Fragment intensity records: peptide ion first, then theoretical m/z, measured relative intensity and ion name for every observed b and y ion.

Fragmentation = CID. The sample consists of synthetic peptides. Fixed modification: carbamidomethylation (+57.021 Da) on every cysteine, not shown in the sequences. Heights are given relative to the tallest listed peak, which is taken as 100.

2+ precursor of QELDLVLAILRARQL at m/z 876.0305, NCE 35
m/z: 470.806 | I: 3 = y8^2+
m/z: 487.299 | I: 8 = y4
m/z: 576.882 | I: 23 = y10^2+
m/z: 599.304 | I: 5 = b5
m/z: 633.424 | I: 92 = y11^2+
m/z: 690.938 | I: 13 = y12^2+
m/z: 698.372 | I: 5 = b6
m/z: 746.454 | I: 23 = b13^2+
m/z: 747.480 | I: 54 = y13^2+
m/z: 756.484 | I: 5 = y6
m/z: 810.483 | I: 31 = b14^2+
m/z: 811.456 | I: 100 = b7
m/z: 940.605 | I: 5 = y8
m/z: 1053.689 | I: 5 = y9
m/z: 1264.762 | I: 5 = b11
m/z: 1265.842 | I: 5 = y11
m/z: 1380.869 | I: 5 = y12

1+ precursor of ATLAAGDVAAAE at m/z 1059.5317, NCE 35
m/z: 428.250 | I: 3 = b5
m/z: 485.272 | I: 5 = b6
m/z: 575.267 | I: 1 = y6
m/z: 600.299 | I: 5 = b7
m/z: 632.289 | I: 5 = y7
m/z: 699.367 | I: 31 = b8
m/z: 703.326 | I: 6 = y8
m/z: 770.404 | I: 40 = b9
m/z: 774.363 | I: 9 = y9
m/z: 841.441 | I: 71 = b10
m/z: 887.447 | I: 4 = y10
m/z: 912.479 | I: 100 = b11

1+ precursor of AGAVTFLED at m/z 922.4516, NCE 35
m/z: 376.171 | I: 3 = y3
m/z: 400.219 | I: 3 = b5
m/z: 523.240 | I: 7 = y4
m/z: 547.287 | I: 18 = b6
m/z: 624.288 | I: 25 = y5
m/z: 660.372 | I: 56 = b7
m/z: 723.356 | I: 7 = y6
m/z: 789.414 | I: 100 = b8
m/z: 794.393 | I: 3 = y7
m/z: 851.415 | I: 2 = y8

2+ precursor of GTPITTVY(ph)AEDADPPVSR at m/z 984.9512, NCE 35
m/z: 369.213 | I: 2 = b4
m/z: 458.272 | I: 4 = y4
m/z: 470.261 | I: 7 = b5
m/z: 555.325 | I: 100 = y5
m/z: 571.309 | I: 1 = b6
m/z: 670.377 | I: 12 = b7
m/z: 741.389 | I: 14 = y7
m/z: 750.324 | I: 4 = y13^2+
m/z: 800.848 | I: 2 = y14^2+
m/z: 856.416 | I: 11 = y8
m/z: 857.390 | I: 13 = y15^2+
m/z: 905.917 | I: 29 = y16^2+
m/z: 913.407 | I: 6 = b8
m/z: 956.440 | I: 5 = y17^2+
m/z: 1056.496 | I: 9 = y10
m/z: 1113.486 | I: 6 = b10
m/z: 1228.513 | I: 7 = b11
m/z: 1299.550 | I: 29 = b12
m/z: 1398.594 | I: 4 = y12
m/z: 1414.577 | I: 64 = b13
m/z: 1499.641 | I: 7 = y13
m/z: 1511.630 | I: 1 = b14
m/z: 1600.689 | I: 8 = y14
m/z: 1707.751 | I: 8 = b16
m/z: 1794.783 | I: 2 = b17

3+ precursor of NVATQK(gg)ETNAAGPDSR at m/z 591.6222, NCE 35
m/z: 214.119 | I: 12 = b2
m/z: 237.619 | I: 2 = y4^2+
m/z: 262.151 | I: 7 = y2
m/z: 285.156 | I: 6 = b3
m/z: 386.203 | I: 3 = b4
m/z: 394.188 | I: 1 = y8^2+
m/z: 444.712 | I: 3 = y9^2+
m/z: 474.231 | I: 13 = y4
m/z: 493.749 | I: 2 = b8^2+
m/z: 509.233 | I: 3 = y10^2+
m/z: 514.262 | I: 5 = b5
m/z: 531.252 | I: 40 = y5
m/z: 550.770 | I: 6 = b9^2+
m/z: 602.289 | I: 26 = y6
m/z: 621.807 | I: 18 = b11^2+
m/z: 630.302 | I: 8 = y11^2+
m/z: 650.318 | I: 8 = b12^2+
m/z: 673.326 | I: 8 = y7
m/z: 694.332 | I: 6 = y12^2+
m/z: 744.856 | I: 28 = y13^2+
m/z: 756.400 | I: 6 = b6
m/z: 780.374 | I: 100 = y14^2+
m/z: 787.369 | I: 5 = y8
m/z: 885.442 | I: 2 = b7
m/z: 888.417 | I: 2 = y9
m/z: 986.490 | I: 1 = b8

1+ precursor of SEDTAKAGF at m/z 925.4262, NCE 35
m/z: 332.109 | I: 6 = b3
m/z: 422.240 | I: 15 = y4
m/z: 433.157 | I: 6 = b4
m/z: 493.277 | I: 6 = y5
m/z: 504.194 | I: 36 = b5
m/z: 594.325 | I: 17 = y6
m/z: 632.289 | I: 17 = b6
m/z: 703.326 | I: 100 = b7
m/z: 709.352 | I: 14 = y7
m/z: 760.347 | I: 32 = b8

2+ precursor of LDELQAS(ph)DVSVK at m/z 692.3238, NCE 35
m/z: 229.118 | I: 9 = b2
m/z: 246.181 | I: 5 = y2
m/z: 333.213 | I: 20 = y3
m/z: 357.657 | I: 6 = y6^2+
m/z: 358.161 | I: 25 = b3
m/z: 393.176 | I: 4 = y7^2+
m/z: 432.282 | I: 22 = y4
m/z: 457.205 | I: 3 = y8^2+
m/z: 471.245 | I: 23 = b4
m/z: 513.747 | I: 6 = y9^2+
m/z: 547.309 | I: 36 = y5
m/z: 578.268 | I: 16 = y10^2+
m/z: 599.304 | I: 23 = b5
m/z: 635.782 | I: 100 = y11^2+
m/z: 670.341 | I: 32 = b6
m/z: 714.307 | I: 19 = y6
m/z: 785.344 | I: 29 = y7
m/z: 837.339 | I: 2 = b7
m/z: 913.403 | I: 6 = y8
m/z: 952.366 | I: 8 = b8
m/z: 1026.487 | I: 17 = y9
m/z: 1051.434 | I: 9 = b9
m/z: 1138.466 | I: 3 = b10
m/z: 1155.529 | I: 3 = y10
m/z: 1237.535 | I: 6 = b11

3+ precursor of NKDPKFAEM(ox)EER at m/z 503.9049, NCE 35
m/z: 175.119 | I: 12 = y1
m/z: 217.106 | I: 2 = y3^2+
m/z: 228.116 | I: 2 = b4^2+
m/z: 243.145 | I: 7 = b2
m/z: 290.623 | I: 13 = y4^2+
m/z: 292.164 | I: 9 = b5^2+
m/z: 304.162 | I: 33 = y2
m/z: 355.145 | I: 15 = y5^2+
m/z: 358.172 | I: 19 = b3
m/z: 365.698 | I: 15 = b6^2+
m/z: 390.663 | I: 34 = y6^2+
m/z: 401.216 | I: 35 = b7^2+
m/z: 433.204 | I: 44 = y3
m/z: 455.225 | I: 15 = b4
m/z: 464.197 | I: 30 = y7^2+
m/z: 465.738 | I: 86 = b8^2+
m/z: 528.245 | I: 4 = y8^2+
m/z: 539.255 | I: 24 = b9^2+
m/z: 576.771 | I: 25 = y9^2+
m/z: 580.240 | I: 81 = y4
m/z: 583.320 | I: 24 = b5
m/z: 603.777 | I: 30 = b10^2+
m/z: 634.285 | I: 100 = y10^2+
m/z: 668.298 | I: 16 = b11^2+
m/z: 698.332 | I: 31 = y11^2+
m/z: 709.282 | I: 78 = y5
m/z: 730.388 | I: 26 = b6
m/z: 780.319 | I: 34 = y6
m/z: 801.425 | I: 12 = b7
m/z: 927.388 | I: 12 = y7
m/z: 930.468 | I: 5 = b8

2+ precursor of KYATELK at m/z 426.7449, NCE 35
m/z: 147.113 | I: 76 = y1
m/z: 245.647 | I: 6 = y4^2+
m/z: 260.197 | I: 20 = y2
m/z: 281.166 | I: 2 = y5^2+
m/z: 292.166 | I: 7 = b2
m/z: 297.150 | I: 11 = b5^2+
m/z: 362.697 | I: 19 = y6^2+
m/z: 363.203 | I: 58 = b3
m/z: 389.239 | I: 12 = y3
m/z: 464.250 | I: 12 = b4
m/z: 490.287 | I: 100 = y4
m/z: 561.324 | I: 3 = y5
m/z: 593.293 | I: 78 = b5
m/z: 706.377 | I: 46 = b6
m/z: 724.388 | I: 22 = y6

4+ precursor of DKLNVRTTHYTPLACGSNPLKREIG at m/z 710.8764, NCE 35
m/z: 244.129 | I: 2 = b2
m/z: 271.504 | I: 3 = y7^3+
m/z: 285.666 | I: 1 = b5^2+
m/z: 357.213 | I: 2 = b3
m/z: 358.227 | I: 1 = y6^2+
m/z: 406.753 | I: 10 = y7^2+
m/z: 410.219 | I: 1 = b10^3+
m/z: 410.880 | I: 2 = y11^3+
m/z: 414.240 | I: 2 = b7^2+
m/z: 443.902 | I: 3 = b11^3+
m/z: 463.775 | I: 3 = y8^2+
m/z: 471.256 | I: 2 = b4
m/z: 472.254 | I: 2 = y13^3+
m/z: 474.267 | I: 6 = y4
m/z: 476.253 | I: 4 = b12^3+
m/z: 504.605 | I: 12 = y14^3+
m/z: 507.291 | I: 8 = y9^2+
m/z: 513.947 | I: 6 = b13^3+
m/z: 533.294 | I: 23 = b9^2+
m/z: 535.801 | I: 11 = y10^2+
m/z: 537.626 | I: 3 = b14^3+
m/z: 538.287 | I: 14 = y15^3+
m/z: 570.325 | I: 4 = b5
m/z: 590.970 | I: 5 = b15^3+
m/z: 592.642 | I: 5 = y16^3+
m/z: 602.362 | I: 9 = y5
m/z: 609.977 | I: 6 = b16^3+
m/z: 614.825 | I: 36 = b10^2+
m/z: 615.817 | I: 13 = y11^2+
m/z: 638.328 | I: 13 = y17^3+
m/z: 651.335 | I: 16 = y12^2+
m/z: 665.349 | I: 48 = b11^2+
m/z: 672.011 | I: 6 = y18^3+
m/z: 713.875 | I: 1 = b12^2+
m/z: 715.446 | I: 2 = y6
m/z: 726.426 | I: 2 = b6
m/z: 756.404 | I: 100 = y14^2+
m/z: 757.727 | I: 20 = y20^3+
m/z: 770.418 | I: 10 = b13^2+
m/z: 790.750 | I: 5 = y21^3+
m/z: 805.936 | I: 15 = b14^2+
m/z: 806.927 | I: 44 = y15^2+
m/z: 812.499 | I: 23 = y7
m/z: 827.473 | I: 2 = b7
m/z: 828.764 | I: 55 = y22^3+
m/z: 841.780 | I: 8 = b22^3+
m/z: 866.459 | I: 78 = y23^3+
m/z: 884.794 | I: 2 = b23^3+
m/z: 885.951 | I: 6 = b15^2+
m/z: 888.459 | I: 34 = y16^2+
m/z: 909.157 | I: 3 = y24^3+
m/z: 914.462 | I: 7 = b16^2+
m/z: 922.489 | I: 2 = b24^3+
m/z: 926.542 | I: 3 = y8
m/z: 928.521 | I: 4 = b8
m/z: 956.989 | I: 3 = y17^2+
m/z: 957.978 | I: 5 = b17^2+
m/z: 1007.512 | I: 4 = y18^2+
m/z: 1013.574 | I: 2 = y9
m/z: 1015.000 | I: 8 = b18^2+
m/z: 1065.580 | I: 2 = b9
m/z: 1070.595 | I: 2 = y10
m/z: 1120.068 | I: 2 = b20^2+
m/z: 1228.643 | I: 2 = b10
m/z: 1230.626 | I: 4 = y11
m/z: 1301.663 | I: 2 = y12
m/z: 1329.691 | I: 1 = b11